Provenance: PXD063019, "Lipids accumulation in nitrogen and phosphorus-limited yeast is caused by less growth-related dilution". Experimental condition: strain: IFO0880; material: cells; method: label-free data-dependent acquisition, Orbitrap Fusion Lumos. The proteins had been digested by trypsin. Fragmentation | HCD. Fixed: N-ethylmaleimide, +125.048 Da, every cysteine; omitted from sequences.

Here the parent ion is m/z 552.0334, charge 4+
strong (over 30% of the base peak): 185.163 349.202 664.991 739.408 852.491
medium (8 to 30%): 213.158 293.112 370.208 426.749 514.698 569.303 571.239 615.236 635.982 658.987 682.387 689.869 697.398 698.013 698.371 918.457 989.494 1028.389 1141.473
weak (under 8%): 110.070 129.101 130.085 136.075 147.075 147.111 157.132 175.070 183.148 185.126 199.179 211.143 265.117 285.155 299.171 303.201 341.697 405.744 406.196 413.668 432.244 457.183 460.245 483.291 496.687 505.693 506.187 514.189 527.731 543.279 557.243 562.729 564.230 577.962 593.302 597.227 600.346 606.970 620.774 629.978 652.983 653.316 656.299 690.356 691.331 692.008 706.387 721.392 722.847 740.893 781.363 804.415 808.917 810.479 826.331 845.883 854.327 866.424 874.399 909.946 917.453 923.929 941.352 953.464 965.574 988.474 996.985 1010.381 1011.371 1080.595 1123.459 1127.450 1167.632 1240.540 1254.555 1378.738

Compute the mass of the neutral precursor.
Multiplying (m/z − 1.00728) by 4 gives a neutral mass of 2204.104 Da.

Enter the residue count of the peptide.
21 residues.

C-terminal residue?
K (lysine).

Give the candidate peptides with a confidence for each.
LVSSSDHTPNSDLLGLHEGVK
Assignment confidence: 99%
Runners-up: none

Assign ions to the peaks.
y19³⁺ 664.991; a2 185.163; y7 739.408; y8 852.491; b2 213.158; y20³⁺ 698.013; y13²⁺ 689.869; y8²⁺ 426.749; y5 569.303; y7²⁺ 370.208; y18³⁺ 635.982; y6 682.387; y4 432.244; y1 147.111; y9 965.574; y17²⁺ 909.946; y9²⁺ 483.291; y17³⁺ 606.970; y3 303.201; imm H 110.070; b12 1240.540; y18²⁺ 953.464; y1-H2O 129.101; y13³⁺ 460.245; int(SS) 175.070; y1-NH3 130.085; y15²⁺ 808.917; int(SS-CO) 147.075; y5²⁺ 285.155; y11 1167.632; y16³⁺ 577.962; y7-H2O 721.392; y10 1080.595; b12²⁺ 620.774; y19²⁺ 996.985; y19-NH3²⁺ 988.474; y13 1378.738; y6²⁺ 341.697

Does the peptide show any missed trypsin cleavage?
No.